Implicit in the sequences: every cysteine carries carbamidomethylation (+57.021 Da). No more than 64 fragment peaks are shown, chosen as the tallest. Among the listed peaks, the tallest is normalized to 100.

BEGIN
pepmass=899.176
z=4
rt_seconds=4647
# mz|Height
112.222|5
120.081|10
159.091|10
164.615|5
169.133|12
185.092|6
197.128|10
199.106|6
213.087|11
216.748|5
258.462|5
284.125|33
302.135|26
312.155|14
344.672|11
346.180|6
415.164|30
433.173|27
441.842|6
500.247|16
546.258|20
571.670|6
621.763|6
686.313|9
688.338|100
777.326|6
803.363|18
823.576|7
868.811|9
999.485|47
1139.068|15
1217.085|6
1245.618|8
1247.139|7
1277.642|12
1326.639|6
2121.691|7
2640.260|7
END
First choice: (+27.99)-TATMLCAASGNPDPEITWFKDFLPVDPSASNGR - toss-up, 40%
Observed mass: 3592.675 Da
Matched peaks: {"346.180": "y3", "688.338": "y7", "344.672": "y7^2", "803.363": "y8", "999.485": "y10", "500.247": "y10^2", "302.135": "b3", "433.173": "b4", "546.258": "b5", "777.326": "b7", "284.125": "b3-18", "415.164": "b4-18", "169.133": "int. PV-28", "185.092": "int. PS", "197.128": "int. PV", "213.087": "int. PD", "312.155": "int. PVD", "120.081": "imm. F", "159.091": "imm. W"}

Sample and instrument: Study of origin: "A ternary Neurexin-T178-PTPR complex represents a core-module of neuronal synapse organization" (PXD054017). Organisms in this study: Mus musculus and Rattus norvegicus. Recorded for this sample: genotype: T178B knockdown (shRNA); treatment: affinity purification with anti-PTPRS; method: Q Exactive HF-X, HCD top25. The protein sample was treated with trypsin for digestion.